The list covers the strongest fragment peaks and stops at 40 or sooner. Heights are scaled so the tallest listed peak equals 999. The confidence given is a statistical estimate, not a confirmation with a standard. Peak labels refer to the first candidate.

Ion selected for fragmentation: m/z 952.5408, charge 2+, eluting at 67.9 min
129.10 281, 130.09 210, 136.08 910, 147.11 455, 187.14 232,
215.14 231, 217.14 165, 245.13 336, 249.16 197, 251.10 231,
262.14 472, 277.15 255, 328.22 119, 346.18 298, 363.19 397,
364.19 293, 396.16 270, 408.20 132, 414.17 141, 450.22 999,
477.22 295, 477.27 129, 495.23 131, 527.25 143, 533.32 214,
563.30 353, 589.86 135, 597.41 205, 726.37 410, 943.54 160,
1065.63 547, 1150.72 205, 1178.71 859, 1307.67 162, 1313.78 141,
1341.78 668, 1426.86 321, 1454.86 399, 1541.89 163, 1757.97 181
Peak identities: [(147.11, "y_1+ +K"), (262.14, "y_2+ +D"), (363.19, "y_3+ +T"), (450.22, "y_4+ +S"), (563.30, "y_5+ +I"), (726.37, "y_6+ +Y"), (1307.67, "y_11+"), (215.14, "b_2+ +TI"), (328.22, "b_3+ +L"), (597.41, "b_5+ +IR"), (1065.63, "b_9+"), (533.32, "b_9++"), (1178.71, "b_10+ +I"), (589.86, "b_10++"), (1341.78, "b_11+ +Y"), (1454.86, "b_12+ +I"), (1541.89, "b_13+ +S"), (1757.97, "b_15+ +TD"), (129.10, "y_1-H2O+"), (130.09, "y_1-NH3+"), (187.14, "a_2+"), (1150.72, "a_10+"), (1313.78, "a_11+"), (1426.86, "a_12+"), (943.54, "precursor-H2O++"), (249.16, "internal-IY-CO"), (277.15, "internal-IY"), (346.18, "internal-YIS-H2O"), (364.19, "internal-YIS"), (477.27, "internal-IYIS"), (136.08, "immonium Y")]
Proposed peptide: TILIRPEEIIYISTDK [near certain, 99%]
Modified residues: none | Molecular formula: C87H146N20O27 | Calculated monoisotopic mass: 1903.0666 Da | Mass error: +0.2 ppm | Explained intensity: 85% | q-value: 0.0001 | Source protein: Stage 0 sporulation protein A homolog (GQ588_13160, A0A857DM90) | Residues: 154-169 | Protein's organism: Dehalobacter restrictus

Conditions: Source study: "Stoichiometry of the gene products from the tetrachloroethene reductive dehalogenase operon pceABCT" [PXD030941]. Source organism: Dehalobacter restrictus. Peptides were generated by digestion with trypsin. Recorded with HCD fragmentation (instrument: Orbitrap Exploris 480).